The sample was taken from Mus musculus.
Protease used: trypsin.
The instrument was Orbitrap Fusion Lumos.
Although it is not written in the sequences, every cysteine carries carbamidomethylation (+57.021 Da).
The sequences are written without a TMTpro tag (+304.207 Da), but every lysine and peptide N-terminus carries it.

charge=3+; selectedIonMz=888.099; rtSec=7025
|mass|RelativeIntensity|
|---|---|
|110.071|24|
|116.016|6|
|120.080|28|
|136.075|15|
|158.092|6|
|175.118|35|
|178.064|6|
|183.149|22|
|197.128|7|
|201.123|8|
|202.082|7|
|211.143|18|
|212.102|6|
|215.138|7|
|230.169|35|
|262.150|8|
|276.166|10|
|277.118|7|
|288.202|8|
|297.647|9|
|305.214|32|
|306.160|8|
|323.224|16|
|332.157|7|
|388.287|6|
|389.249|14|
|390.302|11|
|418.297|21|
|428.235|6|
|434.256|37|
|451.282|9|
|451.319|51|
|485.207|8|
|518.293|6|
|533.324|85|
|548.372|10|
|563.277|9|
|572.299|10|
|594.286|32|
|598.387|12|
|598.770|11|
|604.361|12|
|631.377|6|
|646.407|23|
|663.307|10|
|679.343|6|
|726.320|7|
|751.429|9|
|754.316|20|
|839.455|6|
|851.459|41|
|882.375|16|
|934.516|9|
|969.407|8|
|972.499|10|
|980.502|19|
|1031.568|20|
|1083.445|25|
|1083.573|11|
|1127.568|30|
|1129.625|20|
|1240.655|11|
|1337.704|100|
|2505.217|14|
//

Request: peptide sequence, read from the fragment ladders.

In neutral form, the 3+ precursor at m/z 888.099 has a mass of 2661.275 Da.

Starting from water plus a proton (19.018), the y series reads from the C-terminus:
y1 175.118: +156.100 = R
y2 288.202: +113.084 = L/I
y3 389.249: +101.047 = T
y4 518.293: +129.044 = E
y5 631.377: +113.084 = L/I
y7 851.459: +220.082 = a gap, perhaps G + Y
y8 980.502: +129.043 = E
y9 1127.568: +147.066 = F
y10 1240.655: +113.087 = L/I
y11 1337.704: +97.049 = P
Mass difference, last y ion to MH+: 1324.58 = a gap of unknown composition

b ladder as read from the N-terminus, with a proton (1.007) as the base:
b1 434.256: +433.249 = E with the terminal +304.21
b2 594.286: +160.030 = C(+57.02)
b3 754.316: +160.030 = C(+57.02)
b4 882.375: +128.059 = Q
b5 969.407: +87.032 = S
b6 1083.445: +114.038 = N

Given the precursor mass, the b ion at 1083.445 and the y ion at 1337.704 break bonds that are 242.14 apart: a gap, perhaps E + L/I

These steps get as far as ECCQSN<242.14>PLFE<220.082>LETLR, leaving the gaps open. L is written for L/I.

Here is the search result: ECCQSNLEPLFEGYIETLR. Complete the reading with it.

242.14 Da is LE, whose residues add up to 242.127.
220.082 Da is GY, whose residues add up to 220.085.
The whole peptide comes to 2661.274 Da, against 2661.275 measured.

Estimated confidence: high
Labelled peaks: Imm-F = 120.080; Imm-Y = 136.075; y1-NH3 = 158.092; y1 = 175.118; internal PL-CO = 183.149; internal TL-H2O = 197.128; internal SN = 202.082; internal PL = 211.143; internal TL = 215.138; internal FE = 277.118; y2 = 288.202; intact tag = 305.214; y3 = 389.249; b1 = 434.256; y4 = 518.293; b2 = 594.286; y5 = 631.377; a3 = 726.320; b3 = 754.316; y7 = 851.459; b4 = 882.375; b5 = 969.407; y8 = 980.502; b6 = 1083.445; y9 = 1127.568; y10 = 1240.655; y11 = 1337.704